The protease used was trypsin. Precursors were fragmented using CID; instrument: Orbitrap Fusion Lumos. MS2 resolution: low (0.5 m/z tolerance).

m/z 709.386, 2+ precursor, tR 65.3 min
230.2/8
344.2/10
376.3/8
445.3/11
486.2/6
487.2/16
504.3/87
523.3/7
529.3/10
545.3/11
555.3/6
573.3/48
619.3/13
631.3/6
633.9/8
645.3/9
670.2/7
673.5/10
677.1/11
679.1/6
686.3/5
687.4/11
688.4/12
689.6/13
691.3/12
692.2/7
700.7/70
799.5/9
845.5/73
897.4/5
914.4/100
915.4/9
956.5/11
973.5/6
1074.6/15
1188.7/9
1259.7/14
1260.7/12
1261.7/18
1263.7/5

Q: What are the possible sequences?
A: (tmt)-NTQPEDQK(tmt), 0.99

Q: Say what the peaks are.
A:
mz,ion
914.4,b6
504.3,y2
845.5,y5
700.7,precursor-H2O²⁺
573.3,b3
487.2,y6²⁺ or y2-NH3
1074.6,y7
619.3,y3
445.3,b2
956.5,y6-NH3
545.3,a3
344.2,b1
915.4,b6 iso1
799.5,b5
376.3,y1
973.5,y6
486.2,y2-H2O
555.3,b3-H2O
897.4,b6-NH3

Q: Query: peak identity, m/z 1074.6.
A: m/z 1074.6 is identified as y7, representing the last 7 residues (TQPEDQK), charge 1+.

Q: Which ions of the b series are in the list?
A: b1, b2, b3, b5 and b6.

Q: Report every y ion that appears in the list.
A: y1, y2, y3, y5, y6 and y7.

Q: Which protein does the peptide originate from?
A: Ring finger protein 213 (Rnf213, A0A8I6AKP6), residues 315 to 322.